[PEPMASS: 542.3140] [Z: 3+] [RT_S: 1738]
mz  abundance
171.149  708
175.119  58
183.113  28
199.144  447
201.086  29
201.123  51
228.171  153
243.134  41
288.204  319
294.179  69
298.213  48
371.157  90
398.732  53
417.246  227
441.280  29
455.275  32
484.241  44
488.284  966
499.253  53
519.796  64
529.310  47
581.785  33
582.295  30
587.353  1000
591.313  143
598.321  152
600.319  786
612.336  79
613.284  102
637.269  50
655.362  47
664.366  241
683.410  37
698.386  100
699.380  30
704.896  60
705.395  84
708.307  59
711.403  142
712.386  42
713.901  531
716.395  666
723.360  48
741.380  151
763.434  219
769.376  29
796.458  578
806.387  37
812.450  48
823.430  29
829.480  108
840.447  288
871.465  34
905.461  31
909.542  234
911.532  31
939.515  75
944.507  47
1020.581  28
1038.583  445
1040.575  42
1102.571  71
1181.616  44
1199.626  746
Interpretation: VVVKPGTDLEVAELR (prob. 99%)
Calculated mass: 1623.9196 Da
Matched intensity: 85%
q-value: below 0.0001
Source protein: Long-chain-fatty-acid--CoA ligase (FEAC_23600, A0A0D8FRX7)
Location: 487-501
Species: Ferrimicrobium acidiphilum
Observed mass: 1623.920 Da
Order taken from the database: G6-T7
Labelled peaks:
  175.119 y_1
  288.204 y_2
  417.246 y_3
  488.284 y_4
  587.353 y_5
  294.179 y_5++
  716.395 y_6
  829.480 y_7
  944.507 y_8
  1102.571 y_10
  1199.626 y_11
  600.319 y_11++
  664.366 y_12++
  713.901 y_13++
  763.434 y_14++
  199.144 b_2
  298.213 b_3
  796.458 b_8
  398.732 b_8++
  909.542 b_9
  455.275 b_9++
  1038.583 b_10
  519.796 b_10++
  698.386 y_6-H2O
  812.450 y_7-NH3
  1181.616 y_11-H2O
  591.313 y_11-H2O++
  655.362 y_12-H2O++
  704.896 y_13-H2O++
  1020.581 b_10-H2O
  171.149 a_2
  201.086 int(AE)
  228.171 int(VK)
  243.134 int(LE)
  371.157 int(PGTD)
  484.241 int(PGTDL)
  613.284 int(PGTDLE)
  705.395 y_13-H2O++ 13C

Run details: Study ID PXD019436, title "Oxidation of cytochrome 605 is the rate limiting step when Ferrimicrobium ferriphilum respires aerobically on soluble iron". This one is from Ferrimicrobium acidiphilum DSM 19497. Sample conditions: strain: DSM 19497; material: cells. The proteins were cleaved with trypsin. Fragment spectra were generated by HCD and measured on Orbitrap Fusion.